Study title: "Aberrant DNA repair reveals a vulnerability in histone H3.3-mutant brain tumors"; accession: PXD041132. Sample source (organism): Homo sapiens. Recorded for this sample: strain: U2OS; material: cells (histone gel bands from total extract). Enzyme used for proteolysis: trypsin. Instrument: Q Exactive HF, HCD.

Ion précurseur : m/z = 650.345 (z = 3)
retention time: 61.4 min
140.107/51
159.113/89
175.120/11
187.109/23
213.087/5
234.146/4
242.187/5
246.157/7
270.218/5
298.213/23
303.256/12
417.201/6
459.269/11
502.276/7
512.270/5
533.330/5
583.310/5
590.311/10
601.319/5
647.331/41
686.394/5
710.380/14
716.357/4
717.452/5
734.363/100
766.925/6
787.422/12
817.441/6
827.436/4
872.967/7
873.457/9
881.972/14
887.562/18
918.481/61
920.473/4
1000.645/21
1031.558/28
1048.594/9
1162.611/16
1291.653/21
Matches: {"SVETLKEMIK(prop)SGMNVAR": "90%"}
Modifications: propionylation on K10
Molecular formula: C82H145N23O27S2
Theoretical neutral mass: 1948.0122 Da
Matched intensity: 77%
Cleavages seen: 13 of 16
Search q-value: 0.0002
Protein's organism: Homo sapiens
Precursor neutral mass: 1948.013 Da
Order taken from the database: S1-V2, M8-I9, N14-V15
Fragment matches: 159.11 a2 | 175.12 y1 | 187.11 b2 | 242.19 LK internal | 246.16 y2 | 270.22 IK(prop)-CO internal | 298.21 IK(prop) internal | 417.20 b4 | 459.27 y4 | 512.27 b5-H2O | 590.31 y5 | 647.33 y6 | 710.38 y12++ | 716.36 y7-H2O | 734.36 y7 | 766.93 y13++ | 787.42 b7 | 817.44 y14++ | 872.97 y15-H2O++ | 873.46 y15-NH3++ | 881.97 y15++ | 918.48 y8 | 1031.56 b9 | 1162.61 y10 | 1291.65 y11